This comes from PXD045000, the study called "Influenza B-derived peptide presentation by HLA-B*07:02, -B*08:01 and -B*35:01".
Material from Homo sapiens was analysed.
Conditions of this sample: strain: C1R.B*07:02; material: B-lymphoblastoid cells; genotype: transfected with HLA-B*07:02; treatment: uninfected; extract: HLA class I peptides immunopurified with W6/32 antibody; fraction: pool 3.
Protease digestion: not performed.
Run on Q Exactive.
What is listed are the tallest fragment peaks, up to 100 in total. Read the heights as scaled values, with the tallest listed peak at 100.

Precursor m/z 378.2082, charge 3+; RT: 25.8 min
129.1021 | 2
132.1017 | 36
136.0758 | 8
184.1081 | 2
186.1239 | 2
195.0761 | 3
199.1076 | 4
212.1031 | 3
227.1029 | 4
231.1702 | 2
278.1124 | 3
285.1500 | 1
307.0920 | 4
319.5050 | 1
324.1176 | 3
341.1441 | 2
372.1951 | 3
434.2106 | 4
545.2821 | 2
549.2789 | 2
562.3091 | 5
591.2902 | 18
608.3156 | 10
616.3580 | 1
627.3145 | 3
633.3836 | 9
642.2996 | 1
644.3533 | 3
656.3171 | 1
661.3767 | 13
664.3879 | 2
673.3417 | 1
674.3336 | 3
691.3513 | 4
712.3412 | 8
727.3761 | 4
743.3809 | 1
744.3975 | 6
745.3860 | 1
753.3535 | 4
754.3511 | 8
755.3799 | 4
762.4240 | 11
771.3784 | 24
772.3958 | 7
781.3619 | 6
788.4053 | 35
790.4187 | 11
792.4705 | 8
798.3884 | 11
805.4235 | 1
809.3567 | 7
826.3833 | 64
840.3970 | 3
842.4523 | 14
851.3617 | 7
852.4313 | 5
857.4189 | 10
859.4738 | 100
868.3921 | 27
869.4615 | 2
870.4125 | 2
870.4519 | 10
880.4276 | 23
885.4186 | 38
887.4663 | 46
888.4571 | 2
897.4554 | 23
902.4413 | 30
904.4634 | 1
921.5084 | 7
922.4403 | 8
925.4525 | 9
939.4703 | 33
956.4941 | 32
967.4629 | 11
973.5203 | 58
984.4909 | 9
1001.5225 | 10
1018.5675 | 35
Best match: NPEKRYNVL
Assignment confidence: 0.99
Also possible: none
Precursor mass error: -0.8 ppm
Matched intensity: 35%
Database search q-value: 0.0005
Protein's organism: Homo sapiens
Assignments: {"y1": 132.1017, "Y immonium": 136.0758, "a2": 184.1081, "b2-NH3": 195.0761, "b2": 212.1031, "y2": 231.1702, "b3-NH3": 324.1176, "b3": 341.1441, "internal KRYN": 562.3091, "b5-NH3": 608.3156, "b6-NH3": 771.3784, "b6": 788.4053, "y6": 792.4705, "b7-NH3": 885.4186, "b7": 902.4413, "y7": 921.5084, "a8": 973.5203, "b8-NH3": 984.4909, "b8": 1001.5225, "y8": 1018.5675}